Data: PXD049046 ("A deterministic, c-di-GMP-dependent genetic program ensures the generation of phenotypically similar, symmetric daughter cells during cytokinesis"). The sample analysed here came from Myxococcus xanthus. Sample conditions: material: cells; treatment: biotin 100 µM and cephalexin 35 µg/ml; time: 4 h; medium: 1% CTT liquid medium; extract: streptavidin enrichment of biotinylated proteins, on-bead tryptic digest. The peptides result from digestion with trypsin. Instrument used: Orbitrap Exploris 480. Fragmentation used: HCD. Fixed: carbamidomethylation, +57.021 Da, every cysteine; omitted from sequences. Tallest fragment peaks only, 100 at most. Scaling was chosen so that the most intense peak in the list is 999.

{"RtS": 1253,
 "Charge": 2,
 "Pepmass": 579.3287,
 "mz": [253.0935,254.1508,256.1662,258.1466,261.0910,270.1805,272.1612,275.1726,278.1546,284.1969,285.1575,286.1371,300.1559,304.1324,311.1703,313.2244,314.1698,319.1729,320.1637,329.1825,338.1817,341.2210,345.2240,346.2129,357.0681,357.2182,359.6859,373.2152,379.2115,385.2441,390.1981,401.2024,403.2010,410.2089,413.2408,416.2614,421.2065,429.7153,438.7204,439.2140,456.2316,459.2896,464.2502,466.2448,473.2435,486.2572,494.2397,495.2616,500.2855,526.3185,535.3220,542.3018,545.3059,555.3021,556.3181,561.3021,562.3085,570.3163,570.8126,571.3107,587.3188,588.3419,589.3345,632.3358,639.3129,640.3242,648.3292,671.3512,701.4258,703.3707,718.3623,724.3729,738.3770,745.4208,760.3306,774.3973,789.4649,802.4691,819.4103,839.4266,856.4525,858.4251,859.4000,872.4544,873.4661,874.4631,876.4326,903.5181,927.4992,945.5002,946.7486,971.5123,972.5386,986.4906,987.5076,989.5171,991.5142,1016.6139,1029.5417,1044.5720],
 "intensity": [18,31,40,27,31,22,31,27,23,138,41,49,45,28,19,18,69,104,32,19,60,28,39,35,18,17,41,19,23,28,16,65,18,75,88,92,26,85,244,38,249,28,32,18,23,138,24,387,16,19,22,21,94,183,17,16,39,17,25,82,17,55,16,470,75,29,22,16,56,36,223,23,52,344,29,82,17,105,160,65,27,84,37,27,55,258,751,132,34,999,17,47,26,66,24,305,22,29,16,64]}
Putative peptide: LVAELSEAVAR
Certainty: 0.99
Modifications: none
Molecular formula: C50H88N14O17
Calculated monoisotopic mass: 1156.6452 Da
Precursor mass error: -2.0 ppm
Measured neutral mass: 1156.643 Da
Peak annotations: 284.20: b3, 300.16: int(VAE), 314.17: int(AEL), 345.22: y3, 373.22: y7++, 385.24: a4, 401.20: int(AELS), 413.24: b4, 416.26: y4, 464.25: y9-H2O++, 526.32: b5, 545.31: y5, 570.81: parent-NH3++, 632.34: y6, 745.42: y7, 856.45: y8-H2O, 874.46: y8, 945.50: y9, 1044.57: y10
Likely also present: TAFTVSVDYR, 2+, precursor 579.79. Ions: 338.18: y2, 421.21: b4, 639.31: y5, 738.38: y6, 839.43: y7, 986.49: y8